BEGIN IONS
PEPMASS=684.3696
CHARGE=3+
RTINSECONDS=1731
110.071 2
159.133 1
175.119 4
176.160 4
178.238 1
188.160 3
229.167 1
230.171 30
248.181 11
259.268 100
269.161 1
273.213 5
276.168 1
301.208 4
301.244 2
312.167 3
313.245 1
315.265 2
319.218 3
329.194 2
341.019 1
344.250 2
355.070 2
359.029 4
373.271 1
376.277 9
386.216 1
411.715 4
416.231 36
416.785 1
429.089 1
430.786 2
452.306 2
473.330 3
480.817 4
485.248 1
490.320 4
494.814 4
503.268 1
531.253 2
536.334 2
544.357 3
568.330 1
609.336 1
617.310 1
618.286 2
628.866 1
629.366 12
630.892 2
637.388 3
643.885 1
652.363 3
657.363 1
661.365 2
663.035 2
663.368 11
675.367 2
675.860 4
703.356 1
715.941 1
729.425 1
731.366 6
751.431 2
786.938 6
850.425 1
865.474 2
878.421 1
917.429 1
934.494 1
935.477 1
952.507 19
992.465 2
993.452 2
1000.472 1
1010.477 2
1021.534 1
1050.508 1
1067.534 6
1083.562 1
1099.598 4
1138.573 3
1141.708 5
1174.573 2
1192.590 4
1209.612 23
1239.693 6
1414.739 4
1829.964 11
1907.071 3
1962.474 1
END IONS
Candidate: [TMT6plex]-VK[TMT6plex]SSQM[Oxidation]ADLSNSPGR (good, 90%)
Mods: a TMT 6/10/11-plex tag on the N-terminus, a TMT 6/10/11-plex tag on K2 and oxidation on M6
Calculated mass: 2050.0883 Da
Mass error: -0.6 ppm
Bonds covered: 7 of 14
Order not shown by the fragments: V1-S4, A7-D8, L9-N11, P13-G14
Peaks accounted for: y1 (175.119); tag ion (230.171); a1 (301.244); y3-NH3 (312.167); y3 (329.194); y4 (416.231); b4++ (430.786); b5++ (494.814); b6++ (568.330); b8-H2O++ (652.363); b8++ (661.365); precursor-CH4SO+++ (663.035)

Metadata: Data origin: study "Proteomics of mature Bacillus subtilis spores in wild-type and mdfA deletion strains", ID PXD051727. Organism(s): Bacillus subtilis PY79. Sample details: strain: PY79; material: mature spores; extract: high pH reversed-phase peptide fraction; fraction: 4. Digest: trypsin. Acquisition was done on Orbitrap Fusion.